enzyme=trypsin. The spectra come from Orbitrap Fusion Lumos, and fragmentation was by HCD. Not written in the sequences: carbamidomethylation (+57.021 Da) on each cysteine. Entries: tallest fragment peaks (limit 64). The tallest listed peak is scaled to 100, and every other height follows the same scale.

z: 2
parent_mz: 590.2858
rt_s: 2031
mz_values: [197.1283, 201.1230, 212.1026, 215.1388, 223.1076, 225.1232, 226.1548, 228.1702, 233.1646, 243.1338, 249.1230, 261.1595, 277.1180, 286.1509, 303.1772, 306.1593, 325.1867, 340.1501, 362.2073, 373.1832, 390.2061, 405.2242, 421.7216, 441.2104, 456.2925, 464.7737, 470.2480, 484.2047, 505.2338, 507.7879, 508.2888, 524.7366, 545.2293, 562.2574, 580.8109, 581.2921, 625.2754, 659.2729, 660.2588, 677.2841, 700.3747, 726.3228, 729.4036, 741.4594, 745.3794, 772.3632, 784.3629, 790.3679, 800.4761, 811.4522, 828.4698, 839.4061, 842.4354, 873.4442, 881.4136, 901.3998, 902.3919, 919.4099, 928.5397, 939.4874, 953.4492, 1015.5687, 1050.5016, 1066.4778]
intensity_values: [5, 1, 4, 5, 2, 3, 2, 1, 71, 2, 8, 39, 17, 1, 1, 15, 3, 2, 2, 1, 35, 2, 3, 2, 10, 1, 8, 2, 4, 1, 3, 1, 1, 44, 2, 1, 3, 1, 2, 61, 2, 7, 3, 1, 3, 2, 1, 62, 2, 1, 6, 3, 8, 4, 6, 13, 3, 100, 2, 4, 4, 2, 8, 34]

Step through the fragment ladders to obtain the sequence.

The 2+ precursor at m/z 590.2858 corresponds to a neutral mass of 1178.557 Da.

Reading the y ions from the C-terminus, with water plus a proton (19.018) as the start:
y2 303.1772: +284.1594 = possibly Q + R
y4 505.2338: +202.0566 = possibly D + S
y5 562.2574: +57.0236 = G
y6 677.2841: +115.0267 = D
y8 919.4099: +242.1258 = possibly E + L/I, or K + N
y9 1066.4778: +147.0679 = F
End of the y ladder to MH+: 113.09 = L/I

Stepping through the b ions from the N-terminus, beginning from a proton (1.007):
b2 261.1595: +260.1522 = possibly F + L/I
b3 390.2061: +129.0466 = E
b 790.3679: +400.1618 = a gap, not read here
Whole peptide (MH+, less water) minus the last b ion: 371.19 = a gap, not read here

b 390.2061 plus y 677.2841 differs from the neutral mass plus two protons by 113.08 = L/I
b 790.3679 plus y 505.2338 differs from the neutral mass plus two protons by 115.03 = D
b 790.3679 plus y 303.1772 differs from the neutral mass plus two protons by 87.03 = S

What the steps support is LFELDGDS<284.1594>; they leave the rest open. L is written for L/I.

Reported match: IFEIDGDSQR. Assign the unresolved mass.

The gap of 284.1594 is QR, calculated 284.160.
Peptide mass: 1178.557 Da (calculated).

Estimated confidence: 99%
Peak assignments: y2 +QR = 303.1772 | y4 +DS = 505.2338 | y5 +G = 562.2574 | y6 +D = 677.2841 | y8 +EI = 919.4099 | y9 +F = 1066.4778 | b2 +IF = 261.1595 | b3 +E = 390.2061 | b7 = 790.3679 | y2-NH3 = 286.1509 | y3-NH3 = 373.1832 | y5-NH3 = 545.2293 | y6-H2O = 659.2729 | y6-NH3 = 660.2588 | y8-H2O = 901.3998 | y8-NH3 = 902.3919 | y9-H2O++ = 524.7366 | a2 = 233.1646 | a3 = 362.2073 | internal-EI-CO = 215.1388 | internal-EI-H2O = 225.1232 | internal-EI = 243.1338 | internal-FE-CO = 249.1230 | internal-FE = 277.1180
Further peaks fit a co-eluting peptide: GPLHPVQVPPSSDPIAR [z=3] - b4 = 405.2242 | y4 = 456.2925 | b7 = 729.4036 | y7 = 745.3794 | b8 = 828.4698 | y8 = 842.4354 | y9 = 939.4874